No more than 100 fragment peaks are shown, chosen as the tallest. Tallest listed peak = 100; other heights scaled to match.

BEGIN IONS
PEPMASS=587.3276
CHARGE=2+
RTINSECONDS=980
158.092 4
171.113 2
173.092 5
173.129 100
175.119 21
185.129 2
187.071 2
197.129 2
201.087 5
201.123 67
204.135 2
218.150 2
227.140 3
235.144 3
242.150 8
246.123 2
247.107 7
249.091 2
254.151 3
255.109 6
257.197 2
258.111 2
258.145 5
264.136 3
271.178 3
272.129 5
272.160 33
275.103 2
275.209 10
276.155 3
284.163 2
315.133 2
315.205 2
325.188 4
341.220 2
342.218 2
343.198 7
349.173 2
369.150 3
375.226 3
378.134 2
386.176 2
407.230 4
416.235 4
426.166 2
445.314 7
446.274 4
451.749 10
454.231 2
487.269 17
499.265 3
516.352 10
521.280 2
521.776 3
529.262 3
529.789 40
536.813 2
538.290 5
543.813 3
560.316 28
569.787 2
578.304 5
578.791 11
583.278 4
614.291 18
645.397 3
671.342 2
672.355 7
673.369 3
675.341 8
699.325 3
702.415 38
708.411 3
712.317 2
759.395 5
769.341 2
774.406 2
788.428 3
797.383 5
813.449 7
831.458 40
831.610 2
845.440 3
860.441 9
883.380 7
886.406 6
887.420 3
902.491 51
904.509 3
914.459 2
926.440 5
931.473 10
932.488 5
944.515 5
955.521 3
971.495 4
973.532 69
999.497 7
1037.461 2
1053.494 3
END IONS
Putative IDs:
1. SLAAEGEAGIKK (very strong)
Elemental formula: C50H88N14O18
Monoisotopic mass: 1172.6401 Da
Matched intensity: 61%
Cleavages seen: 9 of 11
Measured neutral mass: 1172.641 Da
Fragment ions:
173.13 → a2
973.53 → y10
201.12 → b2
902.49 → y9
831.46 → y8
702.42 → y7
272.16 → b3
487.27 → y10 2+
275.21 → y2
516.35 → y5
451.75 → y9 2+
242.15 → internal AGI
445.31 → y4
813.45 → y8-H2O
343.20 → b4
201.09 → internal AE
173.09 → internal AE-CO
407.23 → y8-H2O 2+
416.24 → y8 2+
325.19 → b4-H2O
645.40 → y6
543.81 → y11 2+
254.15 → b3-H2O
955.52 → y10-H2O
529.26 → b6
258.11 → internal AEG
257.20 → y2-H2O
187.07 → internal EG
185.13 → internal LA
171.11 → internal GI
454.23 → b5-H2O
315.21 → a4
315.13 → internal GEAG

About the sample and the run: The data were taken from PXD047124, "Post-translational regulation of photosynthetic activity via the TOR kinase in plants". The biological material was derived from Nicotiana benthamiana. Experimental condition: material: leaf; treatment: biotin labelling; time: 2 h; extract: streptavidin enrichment of biotinylated proteins. Digestion of the proteins employed trypsin. Peptides were fragmented with HCD and the spectra were recorded on Q Exactive.